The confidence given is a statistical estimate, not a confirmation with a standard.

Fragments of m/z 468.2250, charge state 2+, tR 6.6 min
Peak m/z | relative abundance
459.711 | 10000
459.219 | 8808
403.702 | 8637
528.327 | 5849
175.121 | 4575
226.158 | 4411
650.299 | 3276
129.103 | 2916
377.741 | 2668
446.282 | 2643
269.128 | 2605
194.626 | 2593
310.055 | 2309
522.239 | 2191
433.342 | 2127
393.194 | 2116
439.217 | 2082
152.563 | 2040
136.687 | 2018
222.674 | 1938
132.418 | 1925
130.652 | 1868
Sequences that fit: {"ERQEMSR": "very strong"}
Modifications: none | Chemical formula: C35H62N14O14S | Monoisotopic mass: 934.4291 Da | Bonds covered: 5 of 6 | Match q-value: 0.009 | Protein: XRE family transcriptional regulator (C3Y92_09040, A0A4V0YQS9) | Precursor neutral mass: 934.435 Da
Marked peaks: 175.121 (y1), 269.128 (b2-NH3), 393.194 (y3), 403.702 (y6²⁺), 459.219 (p-H2O²⁺), 459.711 (p-NH3²⁺), 522.239 (y4), 650.299 (y5)

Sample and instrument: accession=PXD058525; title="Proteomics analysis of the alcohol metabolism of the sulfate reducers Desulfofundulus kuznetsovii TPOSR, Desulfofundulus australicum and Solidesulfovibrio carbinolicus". The sample: material: cells; genotype: wild type; treatment: electron donor: methanol; dose: 20 mM; medium: sulfate basal medium with cobalt and vitamin B12; time: mid-exponential phase. Proteins were subjected to digestion with trypsin. The instrument in this experiment was Orbitrap Exploris 480; ions were fragmented by HCD.